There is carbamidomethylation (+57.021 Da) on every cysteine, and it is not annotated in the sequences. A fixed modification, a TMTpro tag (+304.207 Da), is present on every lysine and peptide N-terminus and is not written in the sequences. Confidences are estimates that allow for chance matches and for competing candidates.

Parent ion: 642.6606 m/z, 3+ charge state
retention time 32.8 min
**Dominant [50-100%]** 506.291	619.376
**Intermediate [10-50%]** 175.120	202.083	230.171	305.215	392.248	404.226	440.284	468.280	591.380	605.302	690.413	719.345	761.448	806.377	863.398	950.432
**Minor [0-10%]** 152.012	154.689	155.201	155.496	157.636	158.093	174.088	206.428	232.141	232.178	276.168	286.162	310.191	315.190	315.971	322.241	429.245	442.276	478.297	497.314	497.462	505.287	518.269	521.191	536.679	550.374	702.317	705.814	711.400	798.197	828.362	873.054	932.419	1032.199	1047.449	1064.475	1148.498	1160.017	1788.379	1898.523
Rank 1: SNIAATNSGSNSNGATR (prob. 0.99)
Modified residues: only the fixed ones
Chemical formula: C69[13C]7H129N25[15N]2O31
Calculated monoisotopic mass: 1924.9523 Da
Precursor error: +4.0 ppm
Share of listed intensity explained: 72%
Bonds covered: 15 of 16
Explained peaks: 158.09 [y1-NH3]; 174.09 [int(NS-CO)]; 175.12 [y1]; 202.08 [int(NS)]; 276.17 [y2]; 305.22 [intact tag]; 392.25 [b1]; 404.23 [y4]; 478.30 [a2]; 506.29 [b2]; 518.27 [y5]; 591.38 [a3]; 605.30 [y6]; 619.38 [b3]; 690.41 [b4]; 702.32 [y7-NH3]; 719.35 [y7]; 761.45 [b5]; 806.38 [y8]; 863.40 [y9]; 932.42 [y10-H2O]; 950.43 [y10]; 1047.45 [y11-NH3]; 1064.48 [y11]; 1148.50 [y12-NH3]

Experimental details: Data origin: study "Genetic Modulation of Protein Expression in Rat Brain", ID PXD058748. Sampled organism(s): Rattus norvegicus. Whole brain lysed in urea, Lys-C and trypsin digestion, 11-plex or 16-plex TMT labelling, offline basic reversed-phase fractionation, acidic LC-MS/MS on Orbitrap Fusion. The sample: material: whole brain. Proteins were subjected to digestion with trypsin. Acquired on Orbitrap Fusion with HCD.